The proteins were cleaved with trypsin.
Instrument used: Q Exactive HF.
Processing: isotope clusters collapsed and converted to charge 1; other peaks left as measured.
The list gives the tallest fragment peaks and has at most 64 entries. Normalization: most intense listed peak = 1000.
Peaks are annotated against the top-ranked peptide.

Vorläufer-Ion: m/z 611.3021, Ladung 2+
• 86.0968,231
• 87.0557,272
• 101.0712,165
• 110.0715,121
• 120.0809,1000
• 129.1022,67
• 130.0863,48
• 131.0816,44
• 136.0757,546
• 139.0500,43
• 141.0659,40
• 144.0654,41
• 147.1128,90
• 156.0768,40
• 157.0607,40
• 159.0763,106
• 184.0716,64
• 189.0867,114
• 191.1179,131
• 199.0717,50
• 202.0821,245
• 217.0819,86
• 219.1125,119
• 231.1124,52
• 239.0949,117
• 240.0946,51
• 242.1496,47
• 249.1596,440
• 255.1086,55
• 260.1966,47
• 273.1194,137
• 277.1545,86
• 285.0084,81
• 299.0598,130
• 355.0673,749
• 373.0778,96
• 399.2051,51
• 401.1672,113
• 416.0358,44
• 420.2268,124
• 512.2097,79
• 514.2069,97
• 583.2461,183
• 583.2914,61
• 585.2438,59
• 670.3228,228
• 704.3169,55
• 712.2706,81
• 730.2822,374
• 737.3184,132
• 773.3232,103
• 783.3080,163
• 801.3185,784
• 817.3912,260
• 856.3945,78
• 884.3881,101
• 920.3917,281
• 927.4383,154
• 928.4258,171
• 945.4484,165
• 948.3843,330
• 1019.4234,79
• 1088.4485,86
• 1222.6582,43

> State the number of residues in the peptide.
9 residues.

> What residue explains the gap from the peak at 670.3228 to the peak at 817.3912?
gap=147.0684; residue=phenylalanine (F); residue mass=147.0684

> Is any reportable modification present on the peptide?
Yes, this peptide has carbamidomethylation on C7.

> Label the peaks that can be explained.
147.1128,y1
260.1966,y2
420.2268,y3
583.2914,y4
670.3228,y5
817.3912,y6
945.4484,y7
277.1545,b2
129.1022,y1-H2O
130.0863,y1-NH3
927.4383,y7-H2O
928.4258,y7-NH3
249.1596,a2
86.0968,L/I immonium
101.0712,Q immonium
120.0809,F immonium
136.0757,Y immonium

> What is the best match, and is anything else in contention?
YLQFSYC(cam)IK
Confidence: 0.99

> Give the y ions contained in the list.
y1, y2, y3, y4, y5, y6 and y7.

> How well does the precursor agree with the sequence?
Calculated m/z 611.3023 implies an error of -0.3 ppm.

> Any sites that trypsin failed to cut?
No missed sites.

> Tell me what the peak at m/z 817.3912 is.
The signal at m/z 817.3912 is annotated y6: the last 6 residues (FSYCIK), charge 1+.